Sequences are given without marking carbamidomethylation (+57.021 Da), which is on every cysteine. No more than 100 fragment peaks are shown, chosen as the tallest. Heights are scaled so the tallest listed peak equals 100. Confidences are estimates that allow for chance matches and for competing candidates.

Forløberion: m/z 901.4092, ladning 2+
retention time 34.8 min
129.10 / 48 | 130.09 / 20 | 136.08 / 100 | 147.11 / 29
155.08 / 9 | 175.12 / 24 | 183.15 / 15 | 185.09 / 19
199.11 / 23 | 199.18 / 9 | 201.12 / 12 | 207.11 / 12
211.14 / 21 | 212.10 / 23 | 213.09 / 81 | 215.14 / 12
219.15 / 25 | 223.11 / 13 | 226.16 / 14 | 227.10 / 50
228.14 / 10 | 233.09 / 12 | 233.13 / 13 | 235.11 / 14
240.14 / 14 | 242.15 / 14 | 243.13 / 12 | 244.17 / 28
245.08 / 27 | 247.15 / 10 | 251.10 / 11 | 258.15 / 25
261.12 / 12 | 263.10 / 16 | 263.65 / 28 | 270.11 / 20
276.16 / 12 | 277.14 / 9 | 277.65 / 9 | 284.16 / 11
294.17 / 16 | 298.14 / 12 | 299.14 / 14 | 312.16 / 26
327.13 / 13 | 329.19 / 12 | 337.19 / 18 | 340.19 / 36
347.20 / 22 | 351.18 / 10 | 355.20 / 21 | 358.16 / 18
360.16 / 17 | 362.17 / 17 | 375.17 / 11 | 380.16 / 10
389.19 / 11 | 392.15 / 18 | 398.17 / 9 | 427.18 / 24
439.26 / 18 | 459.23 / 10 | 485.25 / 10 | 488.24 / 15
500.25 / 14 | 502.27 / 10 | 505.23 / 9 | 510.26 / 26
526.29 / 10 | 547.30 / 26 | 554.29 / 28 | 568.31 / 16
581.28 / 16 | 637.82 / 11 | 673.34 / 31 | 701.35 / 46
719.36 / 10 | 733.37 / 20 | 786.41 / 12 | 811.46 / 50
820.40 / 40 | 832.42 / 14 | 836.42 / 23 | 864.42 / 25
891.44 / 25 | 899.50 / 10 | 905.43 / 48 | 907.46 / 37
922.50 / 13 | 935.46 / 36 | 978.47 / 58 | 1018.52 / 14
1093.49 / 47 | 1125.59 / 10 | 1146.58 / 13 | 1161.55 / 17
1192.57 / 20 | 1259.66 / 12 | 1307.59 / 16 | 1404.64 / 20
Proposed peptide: YSFPDVDSASGEAFGPR - firm
Modified residues: none
Formula: C80H112N20O28
Theoretical neutral mass: 1800.7955 Da
Mass error: +4.6 ppm
Explained intensity: 26%
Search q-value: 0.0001
Protein: Alpha-2-HS-glycoprotein (AHSG, O70159)
Residues: 311-327
Observed mass: 1800.804 Da
Fragment assignments: 175.12 -> y1, 329.19 -> y3, 547.30 -> y5, 733.37 -> y7, 820.40 -> y8, 891.44 -> y9, 978.47 -> y10, 1093.49 -> y11, 1192.57 -> y12, 1307.59 -> y13, 1404.64 -> y14, 251.10 -> b2, 398.17 -> b3, 459.23 -> y4-NH3, 233.09 -> b2-H2O, 380.16 -> b3-H2O, 223.11 -> a2, 312.16 -> int(PDV), 360.16 -> int(FPD), 427.18 -> int(PDVD), 136.08 -> Y immonium

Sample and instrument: The study's record names Rattus norvegicus and Cavia porcellus. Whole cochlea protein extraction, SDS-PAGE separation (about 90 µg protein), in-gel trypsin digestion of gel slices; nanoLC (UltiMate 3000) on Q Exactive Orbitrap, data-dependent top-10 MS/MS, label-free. Sample conditions: run type: fraction series; material: cochlea (whole tissue); health: healthy; extract: SDS-PAGE in-gel trypsin digest; fraction: gel slice 4. Proteins were digested with trypsin. The fragmentation method was HCD, and the measurements were made on Q Exactive.